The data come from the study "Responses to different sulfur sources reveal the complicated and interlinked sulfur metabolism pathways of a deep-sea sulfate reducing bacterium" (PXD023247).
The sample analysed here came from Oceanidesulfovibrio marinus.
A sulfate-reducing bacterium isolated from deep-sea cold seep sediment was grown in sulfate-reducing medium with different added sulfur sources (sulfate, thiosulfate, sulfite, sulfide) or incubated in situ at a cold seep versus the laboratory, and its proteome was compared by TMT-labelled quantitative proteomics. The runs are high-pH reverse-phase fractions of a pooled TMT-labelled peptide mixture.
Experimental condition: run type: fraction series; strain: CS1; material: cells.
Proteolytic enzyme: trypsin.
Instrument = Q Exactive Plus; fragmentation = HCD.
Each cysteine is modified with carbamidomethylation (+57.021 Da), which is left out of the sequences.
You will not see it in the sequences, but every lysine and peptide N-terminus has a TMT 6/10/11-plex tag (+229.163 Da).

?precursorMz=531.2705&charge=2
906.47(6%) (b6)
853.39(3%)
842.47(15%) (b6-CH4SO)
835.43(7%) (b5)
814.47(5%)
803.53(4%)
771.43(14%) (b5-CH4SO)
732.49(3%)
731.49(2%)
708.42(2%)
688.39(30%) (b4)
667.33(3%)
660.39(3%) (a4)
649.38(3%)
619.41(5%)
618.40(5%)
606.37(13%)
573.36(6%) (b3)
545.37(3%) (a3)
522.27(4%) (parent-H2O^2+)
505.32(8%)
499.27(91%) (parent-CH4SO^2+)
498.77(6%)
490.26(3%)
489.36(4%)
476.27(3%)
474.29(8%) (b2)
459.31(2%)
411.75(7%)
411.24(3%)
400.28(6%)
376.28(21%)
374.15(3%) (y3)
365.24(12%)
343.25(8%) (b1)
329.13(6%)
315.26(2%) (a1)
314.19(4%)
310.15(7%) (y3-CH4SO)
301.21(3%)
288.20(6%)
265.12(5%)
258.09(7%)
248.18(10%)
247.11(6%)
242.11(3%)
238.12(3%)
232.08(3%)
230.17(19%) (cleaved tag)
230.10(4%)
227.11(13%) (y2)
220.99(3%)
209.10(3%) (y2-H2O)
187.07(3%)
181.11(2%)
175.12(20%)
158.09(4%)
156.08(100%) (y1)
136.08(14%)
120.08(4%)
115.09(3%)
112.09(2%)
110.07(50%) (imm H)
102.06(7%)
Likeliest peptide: LMVDM(+15.99)AH
Chance of being right: 0.99
PTMs: oxidation on M5
Chemical formula: C42[13C]4H77N10[15N]O13S2
Calculated mass: 1060.5248 Da
Precursor mass error: +1.5 ppm
Bond coverage: 6 of 6
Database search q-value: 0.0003
Protein: Serine hydroxymethyltransferase (glyA, A0ABX6NE86)
Protein's organism: Oceanidesulfovibrio marinus
Observed mass: 1060.526 Da
Peptide ends: one end was not made by the enzyme